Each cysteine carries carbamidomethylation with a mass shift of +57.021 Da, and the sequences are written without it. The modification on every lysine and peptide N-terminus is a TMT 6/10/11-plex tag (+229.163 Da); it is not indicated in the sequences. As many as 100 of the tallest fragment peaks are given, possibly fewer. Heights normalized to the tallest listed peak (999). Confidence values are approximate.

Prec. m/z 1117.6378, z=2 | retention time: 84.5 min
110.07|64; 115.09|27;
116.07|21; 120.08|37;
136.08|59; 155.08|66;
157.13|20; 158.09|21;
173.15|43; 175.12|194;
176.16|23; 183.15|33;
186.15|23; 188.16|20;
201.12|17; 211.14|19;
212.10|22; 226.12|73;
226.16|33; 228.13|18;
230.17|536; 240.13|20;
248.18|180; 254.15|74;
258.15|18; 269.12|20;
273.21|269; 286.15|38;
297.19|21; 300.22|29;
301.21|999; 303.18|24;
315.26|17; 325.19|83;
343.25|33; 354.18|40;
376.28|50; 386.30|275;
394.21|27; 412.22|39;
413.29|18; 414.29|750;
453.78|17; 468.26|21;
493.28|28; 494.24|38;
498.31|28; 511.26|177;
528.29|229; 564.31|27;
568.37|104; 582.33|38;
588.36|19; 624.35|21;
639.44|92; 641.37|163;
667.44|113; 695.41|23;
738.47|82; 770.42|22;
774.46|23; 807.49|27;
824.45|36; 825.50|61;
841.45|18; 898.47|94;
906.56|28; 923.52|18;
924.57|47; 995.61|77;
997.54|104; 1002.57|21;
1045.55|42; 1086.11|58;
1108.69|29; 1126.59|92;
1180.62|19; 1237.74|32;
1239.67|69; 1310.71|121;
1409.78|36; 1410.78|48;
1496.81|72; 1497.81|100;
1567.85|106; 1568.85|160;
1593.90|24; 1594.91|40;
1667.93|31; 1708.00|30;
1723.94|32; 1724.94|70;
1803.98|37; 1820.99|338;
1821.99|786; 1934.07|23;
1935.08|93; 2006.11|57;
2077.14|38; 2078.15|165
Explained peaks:
175.12 → y1
303.18 → y2
528.29 → y4
641.37 → y5
770.42 → y6
841.45 → y7
898.47 → y8
997.54 → y9
1126.59 → y10
1239.67 → y11
1310.71 → y12
1409.78 → y13
1496.81 → y14
1567.85 → y15
1723.94 → y17
1820.99 → y18
1934.07 → y19
301.21 → b1
414.29 → b2
568.37 → b4
667.44 → b5
738.47 → b6
825.50 → b7
924.57 → b8
995.61 → b9
1108.69 → b10
1237.74 → b11
1593.90 → b15
158.09 → y1-NH3
286.15 → y2-NH3
511.26 → y4-NH3
624.35 → y5-NH3
1803.98 → y18-NH3
807.49 → b7-H2O
906.56 → b8-H2O
273.21 → a1
386.30 → a2
639.44 → a5
155.08 → int(PG)
183.15 → int(LP-CO)
211.14 → int(LP)
226.12 → int(PQ)
228.13 → int(GVA)
240.13 → int(VAS-H2O)
254.15 → int(PGV)
258.15 → int(VAS)
325.19 → int(PGVA)
354.18 → int(PQQ)
412.22 → int(PGVAS)
230.17 → tag ion
1410.78 → y13 isotope
1497.81 → y14 isotope
1568.85 → y15 isotope
1594.91 → b15 isotope
Matches:
* ALPGVASVAIEVGAEIPQQR: 0.99
Explained intensity: 72%; Bond coverage: 18 of 19; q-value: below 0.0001; Protein: Iron-sulfur cluster carrier protein (Synpcc7942_1105, Q31P84); Taxon: Synechococcus elongatus; Measured neutral mass: 2233.261 Da; Order not fixed by the main ion series: P17-Q18

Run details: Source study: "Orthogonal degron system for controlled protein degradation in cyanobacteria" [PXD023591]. Derived from Synechococcus elongatus PCC 7942 = FACHB-805. The sample: strain: PCC 7942; method: TMT labelling, nanoLC-MS/MS Q Exactive HF-X, HCD DDA; mixed conditions: uninduced, 2 h induced, 4 h induced degron system (3 replicates each). enzyme=trypsin.